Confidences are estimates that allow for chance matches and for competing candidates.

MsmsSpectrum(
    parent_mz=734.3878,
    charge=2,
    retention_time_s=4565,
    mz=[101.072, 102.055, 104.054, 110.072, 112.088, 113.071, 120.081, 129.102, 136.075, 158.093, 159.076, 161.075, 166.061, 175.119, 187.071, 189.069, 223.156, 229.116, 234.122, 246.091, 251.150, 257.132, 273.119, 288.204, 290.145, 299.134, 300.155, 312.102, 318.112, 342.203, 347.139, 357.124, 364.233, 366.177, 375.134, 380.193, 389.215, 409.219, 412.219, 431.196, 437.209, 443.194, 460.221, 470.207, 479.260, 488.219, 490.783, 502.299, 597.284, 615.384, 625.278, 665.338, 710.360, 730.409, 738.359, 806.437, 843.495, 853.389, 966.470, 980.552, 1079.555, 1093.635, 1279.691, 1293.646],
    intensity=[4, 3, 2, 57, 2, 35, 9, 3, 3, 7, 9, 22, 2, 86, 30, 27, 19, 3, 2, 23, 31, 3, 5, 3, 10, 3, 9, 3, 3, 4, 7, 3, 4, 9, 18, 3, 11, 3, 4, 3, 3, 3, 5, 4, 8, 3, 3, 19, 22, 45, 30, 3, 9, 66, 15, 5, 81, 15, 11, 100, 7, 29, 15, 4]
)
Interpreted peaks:
175.119: y1
290.145: y2
389.215: y3
502.299: y4
615.384: y5
730.409: y6
843.495: y7
980.552: y8
490.783: y8++
1093.635: y9
1279.691: y11
189.069: b2
246.091: b3
375.134: b4
488.219: b5
625.278: b6
738.359: b7
853.389: b8
966.470: b9
1079.555: b10
1293.646: b12
158.093: y1-NH3
273.119: y2-NH3
357.124: b4-H2O
470.207: b5-H2O
161.075: a2
347.139: a4
460.221: a5
597.284: a6
159.076: GE-CO internal
187.071: GE internal
223.156: LH-CO internal
229.116: LD internal
251.150: LH internal
300.155: GEL internal
318.112: MGE internal
342.203: LDI internal
364.233: LHL internal
366.177: HLD internal
380.193: ELH internal
431.196: MGEL internal
479.260: LHLD internal
102.055: imm(E)
104.054: imm(M)
110.072: imm(H)
112.088: imm(R-NH3)
Ranking:
1. GMGELHLDILVDR - very strong, 99%
PTMs: none | Calculated mass: 1466.7551 Da | Error: +4.0 ppm | Share of listed intensity explained: 90% | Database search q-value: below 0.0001 | Precursor neutral mass: 1466.761 Da | Residues the ladder does not order: G1-M2

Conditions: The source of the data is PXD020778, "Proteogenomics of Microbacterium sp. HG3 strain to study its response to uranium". Sample origin: Microbacterium sp. Sample details: strain: HG3. Enzyme: trypsin. Data were collected on Q Exactive HF.